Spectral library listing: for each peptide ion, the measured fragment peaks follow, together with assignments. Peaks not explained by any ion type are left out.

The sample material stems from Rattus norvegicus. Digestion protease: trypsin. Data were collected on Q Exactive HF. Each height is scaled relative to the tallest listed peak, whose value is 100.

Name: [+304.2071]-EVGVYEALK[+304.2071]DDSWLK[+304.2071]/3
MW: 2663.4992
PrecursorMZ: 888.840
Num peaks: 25
136.08 15 imm Y
305.21 35 intact tag
434.26 66 b1
451.32 100 y1
533.33 32 b2
564.40 53 y2
590.35 29 b3
661.42 15 a4
689.42 57 b4
750.49 23 y3
837.52 70 y4
852.48 31 b5
952.54 47 y5
981.52 44 b6
1051.06 21 b13²⁺
1052.56 58 b7
1067.57 50 y6
1165.64 28 b8
1499.87 15 y7
1597.95 33 b9
1612.96 24 y8
1683.99 32 y9
1712.97 50 b10
1813.04 16 y10
1828.00 81 b11
How sure: 0.99

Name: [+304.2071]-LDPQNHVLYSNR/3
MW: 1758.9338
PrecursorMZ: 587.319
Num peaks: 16
110.07 100 imm H
136.08 7 imm Y
158.09 4 y1-NH3
175.12 18 y1
272.14 5 y2-NH3
305.21 17 intact tag
340.16 6 int. PQN
359.17 5 y3-NH3
376.19 11 y3
390.30 4 a1
418.30 17 b1
533.33 39 b2
539.26 8 y4
652.34 15 y5
751.41 7 y6
758.44 3 b4
How sure: 0.99